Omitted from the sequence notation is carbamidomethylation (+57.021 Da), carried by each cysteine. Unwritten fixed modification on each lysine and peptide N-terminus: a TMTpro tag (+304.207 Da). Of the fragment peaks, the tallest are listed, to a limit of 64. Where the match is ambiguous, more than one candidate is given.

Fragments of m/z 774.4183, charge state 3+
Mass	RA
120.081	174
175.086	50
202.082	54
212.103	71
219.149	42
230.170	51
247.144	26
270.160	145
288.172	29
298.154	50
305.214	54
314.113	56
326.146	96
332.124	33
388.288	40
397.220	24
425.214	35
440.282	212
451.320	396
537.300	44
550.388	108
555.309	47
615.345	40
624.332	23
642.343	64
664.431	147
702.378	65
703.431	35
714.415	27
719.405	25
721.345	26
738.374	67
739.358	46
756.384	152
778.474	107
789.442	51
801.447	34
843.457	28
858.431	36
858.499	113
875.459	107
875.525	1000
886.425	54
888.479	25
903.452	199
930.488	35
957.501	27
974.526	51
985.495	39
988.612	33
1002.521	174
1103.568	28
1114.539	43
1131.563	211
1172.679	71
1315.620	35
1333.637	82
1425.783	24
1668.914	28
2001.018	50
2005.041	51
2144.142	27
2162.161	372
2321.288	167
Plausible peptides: {"NSSYFVEW(ox)IPNNVK": 0.90}
Calculated monoisotopic mass: 2320.2349 Da; Precursor mass error: -0.8 ppm; Explained intensity: 65%; Bonds covered: 10 of 13; Residues the ladder does not order: N1-Y4
Ions assigned:
ion	m/z
y5	875.525
y1	451.320
b7	1131.563
b5	903.452
immonium F	120.081
b6	1002.521
b4	756.384
y3	664.431
y5-NH3	858.499
y2	550.388
a5	875.459
y4	778.474
internal PNN	326.146
b8	1333.637
internal PN	212.103
b4-H2O	738.374
internal EW(ox)-H2O	314.113
cleaved tag	305.214
b5-NH3	886.425
a6	974.526
b4-NH3	739.358
b7-NH3	1114.539
internal FV-CO	219.149
b6-NH3	985.495
internal PNNV	425.214
b8-H2O	1315.620
y6	988.612
internal EW(ox)	332.124
a7	1103.568
internal FV	247.144

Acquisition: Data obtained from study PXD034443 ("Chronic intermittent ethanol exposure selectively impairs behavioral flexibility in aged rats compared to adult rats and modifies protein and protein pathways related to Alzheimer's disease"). Sample: Rattus norvegicus. Sample conditions: material: hippocampus; time: aged (70 weeks old at start); tmt mix: ethanol gavage and water gavage rats; fraction: 11. The digest was prepared with trypsin. The instrument used was Q Exactive HF.